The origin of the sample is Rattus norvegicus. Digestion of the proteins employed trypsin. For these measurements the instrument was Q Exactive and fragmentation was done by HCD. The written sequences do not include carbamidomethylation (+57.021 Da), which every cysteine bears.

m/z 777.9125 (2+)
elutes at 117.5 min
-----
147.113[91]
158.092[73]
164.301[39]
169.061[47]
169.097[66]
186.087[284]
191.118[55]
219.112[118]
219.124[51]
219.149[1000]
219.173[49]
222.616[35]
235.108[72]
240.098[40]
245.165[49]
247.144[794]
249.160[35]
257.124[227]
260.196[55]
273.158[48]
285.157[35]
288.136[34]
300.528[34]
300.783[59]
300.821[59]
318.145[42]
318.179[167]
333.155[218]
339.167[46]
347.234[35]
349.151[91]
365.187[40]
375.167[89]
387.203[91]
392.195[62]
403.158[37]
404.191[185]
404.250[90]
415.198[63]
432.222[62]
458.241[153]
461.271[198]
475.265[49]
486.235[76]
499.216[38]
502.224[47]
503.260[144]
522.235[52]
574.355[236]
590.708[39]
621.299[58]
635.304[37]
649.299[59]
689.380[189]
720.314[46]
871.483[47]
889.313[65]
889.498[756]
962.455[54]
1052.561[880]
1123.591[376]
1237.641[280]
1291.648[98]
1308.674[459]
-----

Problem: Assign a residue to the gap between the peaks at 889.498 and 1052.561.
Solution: Difference 163.063, in line with tyrosine (Y) (residue mass 163.063).

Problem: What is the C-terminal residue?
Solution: K, that is, lysine.

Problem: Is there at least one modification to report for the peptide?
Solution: The answer is no.

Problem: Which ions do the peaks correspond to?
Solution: 147.113 -> y(1); 260.196 -> y(2); 404.250 -> y(4); 461.271 -> y(5); 574.355 -> y(6); 689.380 -> y(7); 889.498 -> y(9); 1052.561 -> y(10); 1123.591 -> y(11); 1237.641 -> y(12); 1308.674 -> y(13); 247.144 -> b(2); 318.179 -> b(3); 432.222 -> b(4); 503.260 -> b(5); 871.483 -> y(9)-H2O; 1291.648 -> y(13)-NH3; 415.198 -> b(4)-NH3; 486.235 -> b(5)-NH3; 649.299 -> b(6)-NH3; 219.149 -> a(2); 475.265 -> a(5); 158.092 -> internal-AN-CO; 186.087 -> internal-AN; 191.118 -> internal-FA-CO; 219.112 -> internal-FA; 235.108 -> internal-AY; 257.124 -> internal-ANA; 333.155 -> internal-FAN; 349.151 -> internal-NAY; 404.191 -> internal-FANA

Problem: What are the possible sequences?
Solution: VFANAYLSDLGGSIK
Reliability: firm, 99%
Could also be: none close

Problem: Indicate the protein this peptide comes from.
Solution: Aldehyde dehydrogenase 1A1 (Aldh1a1, P51647), residues 114 to 128.

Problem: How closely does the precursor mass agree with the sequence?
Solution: Referenced to the computed m/z of 777.9118, the error is +1.0 ppm.

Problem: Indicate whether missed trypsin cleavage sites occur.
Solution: None present.

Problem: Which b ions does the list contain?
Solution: b2, b3, b4 and b5.